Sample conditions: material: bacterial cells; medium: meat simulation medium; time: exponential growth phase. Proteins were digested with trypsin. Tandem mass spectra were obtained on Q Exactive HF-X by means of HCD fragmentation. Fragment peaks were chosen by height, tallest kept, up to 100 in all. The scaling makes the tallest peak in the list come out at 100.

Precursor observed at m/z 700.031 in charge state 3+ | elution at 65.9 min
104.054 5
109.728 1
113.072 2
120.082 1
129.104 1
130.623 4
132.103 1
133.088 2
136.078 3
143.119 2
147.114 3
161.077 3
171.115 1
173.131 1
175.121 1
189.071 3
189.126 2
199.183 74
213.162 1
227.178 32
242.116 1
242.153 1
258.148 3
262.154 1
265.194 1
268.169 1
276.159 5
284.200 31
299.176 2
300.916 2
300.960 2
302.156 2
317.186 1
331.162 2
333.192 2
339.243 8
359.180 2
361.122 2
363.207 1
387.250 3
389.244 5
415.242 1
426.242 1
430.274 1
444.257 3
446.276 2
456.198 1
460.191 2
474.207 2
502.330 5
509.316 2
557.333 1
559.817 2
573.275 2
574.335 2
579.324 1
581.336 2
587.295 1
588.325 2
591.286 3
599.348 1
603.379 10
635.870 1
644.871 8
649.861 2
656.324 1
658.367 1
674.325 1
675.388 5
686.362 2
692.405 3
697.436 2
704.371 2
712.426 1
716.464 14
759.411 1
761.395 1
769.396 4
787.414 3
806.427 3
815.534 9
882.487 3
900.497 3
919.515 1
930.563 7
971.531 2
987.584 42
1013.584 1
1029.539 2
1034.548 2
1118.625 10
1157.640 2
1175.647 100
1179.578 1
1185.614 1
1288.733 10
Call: STAALLGTDAYDLMTQIASR (confidence 0.90)
Mods: none
Calculated mass: 2097.0412 Da
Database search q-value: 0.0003
Measured neutral mass: 2097.071 Da
Residues the ladder does not order: S1-A4, G7-Y11
What each peak is: 104.05 is imm M, 136.08 is imm Y, 175.12 is y1, 242.12 is b3-H2O, 262.15 is y2, 331.16 is b4, 333.19 is y3, 426.24 is b5-H2O, 444.26 is b5, 446.28 is y4, 557.33 is b6, 574.34 is y5, 658.37 is y6-NH3, 675.39 is y6, 806.43 is y7, 919.52 is y8, 1034.55 is y9, 1179.58 is y10-H2O